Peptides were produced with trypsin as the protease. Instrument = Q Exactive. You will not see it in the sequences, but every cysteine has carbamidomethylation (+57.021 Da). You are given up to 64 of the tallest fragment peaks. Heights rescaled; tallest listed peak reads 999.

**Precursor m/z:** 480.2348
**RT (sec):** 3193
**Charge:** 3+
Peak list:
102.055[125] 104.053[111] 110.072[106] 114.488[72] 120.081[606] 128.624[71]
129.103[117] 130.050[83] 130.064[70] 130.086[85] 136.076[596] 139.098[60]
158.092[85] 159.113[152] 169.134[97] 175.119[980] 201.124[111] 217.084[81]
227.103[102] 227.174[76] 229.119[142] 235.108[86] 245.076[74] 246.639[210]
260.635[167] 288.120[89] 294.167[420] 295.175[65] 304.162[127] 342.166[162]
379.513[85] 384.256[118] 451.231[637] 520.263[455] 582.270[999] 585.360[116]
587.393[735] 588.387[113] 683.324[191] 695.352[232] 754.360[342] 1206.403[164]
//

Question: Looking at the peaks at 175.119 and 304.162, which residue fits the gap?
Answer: The spacing of 129.043 matches glutamate (E), whose residue mass is 129.043.

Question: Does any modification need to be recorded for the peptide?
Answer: The answer is no.

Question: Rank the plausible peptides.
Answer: LDESAEVIMFER
Probability: 0.99
Next best: none found

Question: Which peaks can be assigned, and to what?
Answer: 102.055: Imm-E, 104.053: Imm-M, 120.081: Imm-F, 158.092: y1-NH3, 175.119: y1, 201.124: a2, 217.084: internal ES, 229.119: b2, 245.076: internal DE, 288.120: internal ESA, 304.162: y2, 451.231: y3, 582.270: y4, 695.352: y5

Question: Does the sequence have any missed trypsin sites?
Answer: There are none.

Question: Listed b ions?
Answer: b2.